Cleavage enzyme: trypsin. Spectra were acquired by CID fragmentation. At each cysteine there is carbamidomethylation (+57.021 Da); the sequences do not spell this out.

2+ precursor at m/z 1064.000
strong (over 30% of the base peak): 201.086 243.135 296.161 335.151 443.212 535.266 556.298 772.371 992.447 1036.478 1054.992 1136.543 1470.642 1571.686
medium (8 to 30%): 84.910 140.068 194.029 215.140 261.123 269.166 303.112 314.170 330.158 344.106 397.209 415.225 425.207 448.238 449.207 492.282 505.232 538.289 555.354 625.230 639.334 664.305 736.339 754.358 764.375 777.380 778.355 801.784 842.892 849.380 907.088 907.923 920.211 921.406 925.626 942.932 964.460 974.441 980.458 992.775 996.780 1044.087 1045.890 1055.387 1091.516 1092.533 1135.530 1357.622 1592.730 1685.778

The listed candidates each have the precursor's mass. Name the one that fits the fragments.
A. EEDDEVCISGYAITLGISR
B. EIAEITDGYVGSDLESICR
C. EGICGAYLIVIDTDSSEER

B

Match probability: 0.99
Marked peaks: 335.151 [y2], 448.238 [y3], 535.266 [y4], 664.305 [y5], 777.380 [y6], 1036.478 [y9], 1135.530 [y10], 1470.642 [y13], 1571.686 [y14], 842.892 [y15²⁺], 942.932 [y17²⁺], 243.135 [b2], 314.170 [b3], 443.212 [b4], 556.298 [b5], 772.371 [b7], 992.447 [b9], 1091.516 [b10], 1592.730 [b15], 296.161 [b3-H2O], 425.207 [b4-H2O], 538.289 [b5-H2O], 639.334 [b6-H2O], 754.358 [b7-H2O], 974.441 [b9-H2O], 215.140 [a2], 964.460 [a9], 1054.992 [precursor-H2O²⁺], 201.086 [internal AE], 1136.543 [y10 M+1]